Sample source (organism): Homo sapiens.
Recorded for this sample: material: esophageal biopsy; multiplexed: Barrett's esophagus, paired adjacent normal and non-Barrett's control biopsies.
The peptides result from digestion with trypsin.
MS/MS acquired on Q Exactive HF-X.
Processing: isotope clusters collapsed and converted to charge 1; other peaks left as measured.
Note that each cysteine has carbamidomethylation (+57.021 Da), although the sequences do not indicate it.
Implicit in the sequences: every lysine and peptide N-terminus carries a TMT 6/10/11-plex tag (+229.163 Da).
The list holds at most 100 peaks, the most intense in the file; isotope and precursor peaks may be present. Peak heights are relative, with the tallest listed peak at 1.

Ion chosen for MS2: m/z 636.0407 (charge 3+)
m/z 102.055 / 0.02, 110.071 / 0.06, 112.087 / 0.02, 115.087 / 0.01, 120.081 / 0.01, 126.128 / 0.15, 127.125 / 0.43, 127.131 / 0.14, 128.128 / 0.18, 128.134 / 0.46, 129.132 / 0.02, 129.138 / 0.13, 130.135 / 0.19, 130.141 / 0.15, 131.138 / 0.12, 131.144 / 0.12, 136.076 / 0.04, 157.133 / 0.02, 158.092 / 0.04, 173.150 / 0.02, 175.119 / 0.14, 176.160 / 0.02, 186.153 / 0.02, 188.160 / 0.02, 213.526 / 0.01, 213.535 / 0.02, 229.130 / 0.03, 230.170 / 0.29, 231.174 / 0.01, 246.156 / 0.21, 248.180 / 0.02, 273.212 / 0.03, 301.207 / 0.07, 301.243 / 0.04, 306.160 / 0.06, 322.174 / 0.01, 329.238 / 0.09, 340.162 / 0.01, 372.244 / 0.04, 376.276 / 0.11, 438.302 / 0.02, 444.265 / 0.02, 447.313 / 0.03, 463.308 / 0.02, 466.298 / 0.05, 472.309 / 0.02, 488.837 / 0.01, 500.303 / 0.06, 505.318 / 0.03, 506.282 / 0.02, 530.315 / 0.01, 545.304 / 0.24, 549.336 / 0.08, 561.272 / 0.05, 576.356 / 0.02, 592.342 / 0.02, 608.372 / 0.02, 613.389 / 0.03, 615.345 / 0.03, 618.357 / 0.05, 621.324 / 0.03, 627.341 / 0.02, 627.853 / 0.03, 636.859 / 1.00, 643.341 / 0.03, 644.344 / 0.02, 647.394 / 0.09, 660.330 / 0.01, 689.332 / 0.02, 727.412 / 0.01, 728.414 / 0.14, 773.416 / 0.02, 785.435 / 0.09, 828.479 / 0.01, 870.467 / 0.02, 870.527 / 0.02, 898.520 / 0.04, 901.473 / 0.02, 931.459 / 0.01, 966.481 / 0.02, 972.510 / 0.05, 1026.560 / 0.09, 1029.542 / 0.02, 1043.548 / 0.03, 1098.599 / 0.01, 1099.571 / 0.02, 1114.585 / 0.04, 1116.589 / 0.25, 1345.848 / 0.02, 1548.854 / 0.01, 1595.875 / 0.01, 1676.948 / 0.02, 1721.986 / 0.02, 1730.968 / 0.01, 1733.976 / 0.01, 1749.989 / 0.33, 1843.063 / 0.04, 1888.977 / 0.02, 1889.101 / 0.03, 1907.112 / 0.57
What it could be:
1) SEDQIELKEK 0.90
Modified residues: only the fixed ones | Calculated mass: 1905.1027 Da | Matched intensity: 35% | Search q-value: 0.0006 | From protein: Regulation of nuclear pre-mRNA domain-containing protein 2 (RPRD2, Q5VT52) | Protein positions: 203-212 | Neutral mass: 1905.100 Da
Fragment annotation: 102.055: imm. E | 126.128: reporter | 127.125: reporter | 127.131: reporter | 128.128: reporter | 128.134: reporter | 129.132: reporter | 129.138: reporter | 130.135: reporter | 130.141: reporter | 131.138: reporter | 131.144: reporter | 230.170: tag ion | 231.174: tag ion M+1 | 376.276: y1 | 505.318: y2 | 561.272: b3 | 689.332: b4 | 931.459: b6 | 1345.848: y7